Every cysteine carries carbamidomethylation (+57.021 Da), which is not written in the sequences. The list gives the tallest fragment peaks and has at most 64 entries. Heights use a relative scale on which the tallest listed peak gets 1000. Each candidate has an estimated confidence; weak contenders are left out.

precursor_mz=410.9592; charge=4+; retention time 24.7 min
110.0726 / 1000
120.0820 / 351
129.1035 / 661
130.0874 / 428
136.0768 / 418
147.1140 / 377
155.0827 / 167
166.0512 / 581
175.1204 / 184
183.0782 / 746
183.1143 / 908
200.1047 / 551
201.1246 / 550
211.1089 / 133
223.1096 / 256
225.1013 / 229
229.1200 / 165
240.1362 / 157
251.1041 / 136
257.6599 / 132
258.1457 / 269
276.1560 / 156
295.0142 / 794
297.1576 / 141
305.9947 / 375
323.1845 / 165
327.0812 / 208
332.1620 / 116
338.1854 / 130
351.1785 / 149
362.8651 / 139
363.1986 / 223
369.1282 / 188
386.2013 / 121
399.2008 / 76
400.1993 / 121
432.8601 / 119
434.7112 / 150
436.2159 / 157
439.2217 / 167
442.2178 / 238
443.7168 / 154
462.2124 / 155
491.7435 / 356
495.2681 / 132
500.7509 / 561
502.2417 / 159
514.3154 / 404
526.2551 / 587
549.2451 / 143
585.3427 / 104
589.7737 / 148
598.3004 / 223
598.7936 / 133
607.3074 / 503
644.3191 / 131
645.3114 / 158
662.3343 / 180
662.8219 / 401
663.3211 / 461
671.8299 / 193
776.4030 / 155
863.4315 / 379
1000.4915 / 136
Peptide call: AQVEGGVHSLHSYEK
Estimated confidence: very strong, 99%
Modifications: none
Chemical formula: C71H109N21O24
Theoretical neutral mass: 1639.7954 Da
Mass error: +7.5 ppm
Explained intensity: 65%
Backbone bonds with an ion: 12 of 14
Protein: Inosine-5'-monophosphate dehydrogenase 2 (IMPDH2, P12268)
Residues: 497-511
Species: Homo sapiens
Observed mass: 1639.808 Da
Residues the ladder does not order: A1-Q2, G6-V7
Ions assigned:
- H immonium, 110.0726
- y1-H2O, 129.1035
- y1-NH3, 130.0874
- Y immonium, 136.0768
- y1, 147.1140
- b2-NH3, 183.0782
- internal SL-H2O, 183.1143
- b2, 200.1047
- internal SL, 201.1246
- y3-H2O++, 211.1089
- internal SY-CO, 223.1096
- internal HS, 225.1013
- internal VE, 229.1200
- internal SY, 251.1041
- y2-H2O, 258.1457
- y2, 276.1560
- y5++, 332.1620
- internal HSL, 338.1854
- internal GGVH, 351.1785
- y10+++, 386.2013
- y3, 439.2217
- y8-H2O++, 491.7435
- y8++, 500.7509
- y4, 526.2551
- y11-H2O++, 598.3004
- y11-NH3++, 598.7936
- y11++, 607.3074
- y5-H2O, 645.3114
- y12-H2O++, 662.8219
- y5, 663.3211
- y12++, 671.8299
- y6, 776.4030
- y7, 863.4315
- y8, 1000.4915

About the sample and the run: Organism of origin: Homo sapiens. MS/MS fragmentation: HCD.